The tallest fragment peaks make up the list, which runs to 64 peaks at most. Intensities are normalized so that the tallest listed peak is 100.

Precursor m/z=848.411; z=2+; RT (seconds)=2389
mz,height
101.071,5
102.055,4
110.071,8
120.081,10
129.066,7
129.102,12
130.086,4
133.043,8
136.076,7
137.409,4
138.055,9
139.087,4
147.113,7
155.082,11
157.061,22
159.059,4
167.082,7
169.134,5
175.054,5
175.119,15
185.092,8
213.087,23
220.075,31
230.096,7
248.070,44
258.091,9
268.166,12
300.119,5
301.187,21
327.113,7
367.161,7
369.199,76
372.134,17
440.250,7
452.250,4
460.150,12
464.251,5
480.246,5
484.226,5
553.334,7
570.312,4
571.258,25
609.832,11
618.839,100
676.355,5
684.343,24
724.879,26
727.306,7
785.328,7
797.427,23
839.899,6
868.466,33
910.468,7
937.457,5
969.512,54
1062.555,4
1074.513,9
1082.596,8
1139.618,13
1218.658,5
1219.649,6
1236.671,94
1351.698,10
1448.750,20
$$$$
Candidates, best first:
* C[Carbamidomethyl]SPDPGLTALLSDH[Carbamidomethyl]R (fairly high, 90%)
PTMs: carbamidomethylation on C1 and carbamidomethylation on H14
Chemical formula: C70H114N22O25S
Calculated monoisotopic mass: 1694.8046 Da
Matched intensity: 79%
Organism: Mus musculus
Residues the ladder does not order: C1-S2
Interpreted peaks: 618.84 y11(2+); 1236.67 y11; 369.20 y2; 969.51 y8; 248.07 b2; 868.47 y7; 220.08 a2; 724.88 y13(2+); 571.26 y4; 684.34 y5; 213.09 int PD; 797.43 y6; 1448.75 y13; 175.12 y1; 1139.62 y10; 460.15 b4; 268.17 int PGL; 155.08 int PG; 609.83 y11-H2O(2+); 1351.70 y12; 1082.60 y9; 110.07 imm. H; 133.04 a1; 185.09 int SP; 327.11 b3-H2O; 440.25 int PGLTA; 167.08 int SP-H2O; 727.31 b7; 553.33 int PGLTAL; 367.16 int PDPG; 839.90 p-NH3(2+); 1219.65 y11-NH3; 480.25 int PDPGL; 484.23 y3; 1218.66 y11-H2O; 300.12 int SPD; 676.36 y12(2+); 570.31 y10(2+)

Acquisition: The sample comes from Mus musculus. Recorded for this sample: material: blood plasma. Digestion: trypsin. Which fragmentation method? HCD.